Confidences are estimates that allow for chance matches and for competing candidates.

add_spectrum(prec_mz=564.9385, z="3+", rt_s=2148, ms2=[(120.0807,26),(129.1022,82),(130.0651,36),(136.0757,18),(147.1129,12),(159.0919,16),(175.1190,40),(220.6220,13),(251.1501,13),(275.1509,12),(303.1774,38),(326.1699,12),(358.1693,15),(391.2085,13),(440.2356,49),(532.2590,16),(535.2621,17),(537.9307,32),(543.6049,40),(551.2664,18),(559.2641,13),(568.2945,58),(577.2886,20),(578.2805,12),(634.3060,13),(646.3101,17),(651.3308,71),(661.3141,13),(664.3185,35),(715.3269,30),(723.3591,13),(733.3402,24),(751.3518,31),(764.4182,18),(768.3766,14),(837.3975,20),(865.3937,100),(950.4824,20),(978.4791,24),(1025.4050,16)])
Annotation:
mz,ion
175.1190,y1 +R
303.1774,y2 +Q
440.2356,y3 +H
220.6220,y3++
568.2945,y4 +Q
715.3269,y5 +M[Oxidation]
358.1693,y5++
391.2085,b3 +RFS
577.2886,b4 +W
664.3185,b5 +S
751.3518,b6 +S
865.3937,b7 +N
978.4791,b8 +L
551.2664,y4-NH3
651.3308,y5-CH4SO
326.1699,y5-CH4SO++
764.4182,y6-CH4SO
646.3101,b5-H2O
733.3402,b6-H2O
723.3591,a6
837.3975,a7
950.4824,a8
543.6049,precursor-CH4SO+++
559.2641,precursor-NH3+++
120.0807,immonium F
159.0919,immonium W
What it could be:
1) RFSWSSNLM[Oxidation]QHQR | 0.99
PTMs: oxidation on M9 | Calculated mass: 1691.7951 Da | Precursor mass error: -0.8 ppm | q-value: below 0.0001 | Protein match: Zinc finger protein 787 (ZNF787, Q6DD87) | Protein's organism: Homo sapiens | Order taken from the database: R1-S3

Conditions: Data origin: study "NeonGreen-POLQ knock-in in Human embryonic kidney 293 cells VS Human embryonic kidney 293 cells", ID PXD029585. The origin of the sample is Homo sapiens. Sample details: strain: HEK-293T; material: nuclear extract; extract: mNeonGreen-Trap immunoprecipitation. The proteins had been digested by trypsin. Mass spectrometer: Orbitrap Exploris 480. Fragmentation method: HCD.